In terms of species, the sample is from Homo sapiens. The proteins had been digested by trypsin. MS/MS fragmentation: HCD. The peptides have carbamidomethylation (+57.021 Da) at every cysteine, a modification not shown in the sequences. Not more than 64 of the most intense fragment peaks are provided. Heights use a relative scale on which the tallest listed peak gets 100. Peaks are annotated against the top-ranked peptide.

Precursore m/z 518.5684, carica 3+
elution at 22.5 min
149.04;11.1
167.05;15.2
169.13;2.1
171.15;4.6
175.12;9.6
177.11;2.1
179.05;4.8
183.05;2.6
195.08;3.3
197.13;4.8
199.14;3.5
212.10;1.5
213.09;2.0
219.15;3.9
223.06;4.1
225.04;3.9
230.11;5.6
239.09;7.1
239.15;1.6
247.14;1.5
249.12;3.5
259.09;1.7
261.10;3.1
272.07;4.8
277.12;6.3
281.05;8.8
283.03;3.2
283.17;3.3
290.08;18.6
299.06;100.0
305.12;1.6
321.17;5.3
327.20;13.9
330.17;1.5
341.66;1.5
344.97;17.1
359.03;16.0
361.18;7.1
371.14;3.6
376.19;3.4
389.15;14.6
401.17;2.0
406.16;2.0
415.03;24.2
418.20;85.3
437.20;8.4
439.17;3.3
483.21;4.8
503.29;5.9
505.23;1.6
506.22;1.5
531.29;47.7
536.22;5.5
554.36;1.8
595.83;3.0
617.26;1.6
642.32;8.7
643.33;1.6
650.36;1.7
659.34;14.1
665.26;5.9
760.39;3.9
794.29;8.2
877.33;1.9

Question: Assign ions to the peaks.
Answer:
175.12 → y1 +R
361.18 → y3 +GE
418.20 → y4 +G
531.29 → y5 +I
659.34 → y6 +Q
760.39 → y7 +T
290.08 → b2 +CQ[Deamidated]
389.15 → b3 +V
536.22 → b4 +F
665.26 → b5 +E
794.29 → b6 +E
401.17 → y4-NH3
642.32 → y6-NH3
321.17 → y6-H2O^2
272.07 → b2-H2O
371.14 → b3-H2O
877.33 → b7-H2O
212.10 → int. TQ-H2O
219.15 → int. VF-CO
230.11 → int. TQ
247.14 → int. VF
249.12 → int. FE-CO
259.09 → int. EE
277.12 → int. FE
376.19 → int. Q[Deamidated]VF
406.16 → int. FEE
505.23 → int. Q[Deamidated]VFE

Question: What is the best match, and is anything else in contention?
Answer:
  CQ[Deamidated]VFEETQIGGER: confident

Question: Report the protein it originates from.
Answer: T-complex protein 1 subunit eta (CCT7, Q99832), residues 345 to 357.

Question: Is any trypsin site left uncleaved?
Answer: Missed cleavages: none.